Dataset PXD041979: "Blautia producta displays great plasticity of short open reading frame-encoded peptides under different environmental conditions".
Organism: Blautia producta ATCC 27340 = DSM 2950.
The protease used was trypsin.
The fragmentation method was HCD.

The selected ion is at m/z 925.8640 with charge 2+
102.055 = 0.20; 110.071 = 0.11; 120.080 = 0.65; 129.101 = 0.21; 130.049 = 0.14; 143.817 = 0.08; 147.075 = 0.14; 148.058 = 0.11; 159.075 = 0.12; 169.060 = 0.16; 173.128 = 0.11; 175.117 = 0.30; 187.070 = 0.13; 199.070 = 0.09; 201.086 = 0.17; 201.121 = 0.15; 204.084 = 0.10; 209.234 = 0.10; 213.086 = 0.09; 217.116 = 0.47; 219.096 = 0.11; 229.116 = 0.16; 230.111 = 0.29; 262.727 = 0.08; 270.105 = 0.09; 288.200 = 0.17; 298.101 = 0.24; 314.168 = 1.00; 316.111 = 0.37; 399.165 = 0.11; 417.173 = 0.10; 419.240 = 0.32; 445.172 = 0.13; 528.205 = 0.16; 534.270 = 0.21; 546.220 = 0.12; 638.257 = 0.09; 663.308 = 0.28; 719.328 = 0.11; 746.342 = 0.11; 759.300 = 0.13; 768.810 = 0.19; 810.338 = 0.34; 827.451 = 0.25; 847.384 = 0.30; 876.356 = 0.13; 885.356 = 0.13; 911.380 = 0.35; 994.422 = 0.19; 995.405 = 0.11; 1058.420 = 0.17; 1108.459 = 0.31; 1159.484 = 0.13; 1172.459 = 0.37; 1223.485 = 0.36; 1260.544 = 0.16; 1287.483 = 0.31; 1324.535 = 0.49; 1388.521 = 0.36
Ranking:
1) EGEFTDNM[+15.9949]TM[+15.9949]EDMIR (confidence 99%)
Elemental formula: C73H115N19O31S3
Theoretical neutral mass: 1849.7169 Da
Error: -1.8 ppm
Cleavages seen: 13 of 14
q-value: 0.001
Protein: Transcriptional regulator (GXM18_19640, A0ABX6JGN4)
Measured neutral mass: 1849.713 Da
Order not fixed by the main ion series: E1-G2
Labelled peaks:
ion	m/z
a1	102.06
imm F	120.08
a2	159.08
b2-H2O	169.06
y1	175.12
b2	187.07
y2	288.20
b3-H2O	298.10
b3	316.11
y3	419.24
b4-H2O	445.17
y4	534.27
b5-H2O	546.22
y5	663.31
y6-CH4SO	746.34
y12-H2O 2+	759.30
y6	810.34
y7-CH4SO	847.38
y7	911.38
y8-CH4SO	994.42
y8	1058.42
y9-CH4SO	1108.46
y9	1172.46
y10-CH4SO	1223.49
y10	1287.48
y11-CH4SO	1324.54
y11	1388.52